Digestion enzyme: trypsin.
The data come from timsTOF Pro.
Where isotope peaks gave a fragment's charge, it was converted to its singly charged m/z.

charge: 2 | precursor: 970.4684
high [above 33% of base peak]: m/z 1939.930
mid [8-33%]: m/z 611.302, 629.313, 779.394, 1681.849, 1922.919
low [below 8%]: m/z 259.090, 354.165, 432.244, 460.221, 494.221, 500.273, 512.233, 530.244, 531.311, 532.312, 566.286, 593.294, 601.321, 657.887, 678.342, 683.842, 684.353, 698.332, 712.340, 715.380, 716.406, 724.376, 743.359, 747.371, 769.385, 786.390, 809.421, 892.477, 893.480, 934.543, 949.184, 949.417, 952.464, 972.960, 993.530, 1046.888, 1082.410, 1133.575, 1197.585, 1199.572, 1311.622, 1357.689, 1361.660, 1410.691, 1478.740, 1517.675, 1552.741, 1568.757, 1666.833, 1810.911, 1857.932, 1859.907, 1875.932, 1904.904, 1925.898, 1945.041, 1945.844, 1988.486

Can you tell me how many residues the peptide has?
The peptide has 18 residues.

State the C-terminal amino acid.
Lysine, K.

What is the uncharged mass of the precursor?
From (m/z − 1.00728) × 2 we get 1938.922 Da.

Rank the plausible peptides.
EELGTVNGM(+15.99)TITM(+15.99)VGDLK
How sure: almost certain
Alternatives: -

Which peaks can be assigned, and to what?
| m/z | ion |
|---|---|
| 259.09 | b(2) |
| 354.17 | b(3)-H2O |
| 432.24 | y(4) |
| 512.23 | b(5)-H2O |
| 530.24 | b(5) |
| 531.31 | y(5) |
| 601.32 | a(6) |
| 611.30 | b(6)-H2O |
| 629.31 | b(6) |
| 678.34 | y(6) |
| 743.36 | b(7) |
| 747.37 | y(14)-H2O 2+ |
| 779.39 | y(7) |
| 892.48 | y(8) |
| 993.53 | y(9) |
| 1197.59 | y(11) |
| 1311.62 | y(12) |
| 1410.69 | y(13) |
| 1568.76 | y(15) |
| 1681.85 | y(16) |
| 1939.93 | precursor |

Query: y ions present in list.
y4, y5, y6, y7, y8, y9, y11, y12, y13, y15 and y16.

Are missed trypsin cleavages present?
Missed sites: 0.

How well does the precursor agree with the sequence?
The m/z should be 970.4712 in theory, so the error is -2.9 ppm.